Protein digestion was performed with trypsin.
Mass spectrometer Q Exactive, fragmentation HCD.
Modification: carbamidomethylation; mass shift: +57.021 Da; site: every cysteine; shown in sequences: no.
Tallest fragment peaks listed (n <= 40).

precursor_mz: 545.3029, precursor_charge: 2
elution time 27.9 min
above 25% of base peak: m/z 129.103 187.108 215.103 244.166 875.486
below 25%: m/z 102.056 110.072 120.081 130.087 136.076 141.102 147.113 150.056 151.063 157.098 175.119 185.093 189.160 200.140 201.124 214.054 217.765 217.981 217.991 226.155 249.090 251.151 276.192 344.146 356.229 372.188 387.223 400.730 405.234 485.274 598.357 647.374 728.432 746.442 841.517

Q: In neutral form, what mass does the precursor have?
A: By the relation M = (m/z − 1.00728) × 2, M is 1088.591 Da.

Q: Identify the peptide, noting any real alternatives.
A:
* TM(+15.99)LEK(+114.04)IPK, very strong, 99%

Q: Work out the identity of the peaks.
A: y2 = 244.166; y1-H2O = 129.103; y1 = 147.113; b2 = 249.090; y1-NH3 = 130.087; y6 = 841.517; b2-CH4SO = 185.093; y2-H2O = 226.155; immonium E = 102.056; y5 = 728.432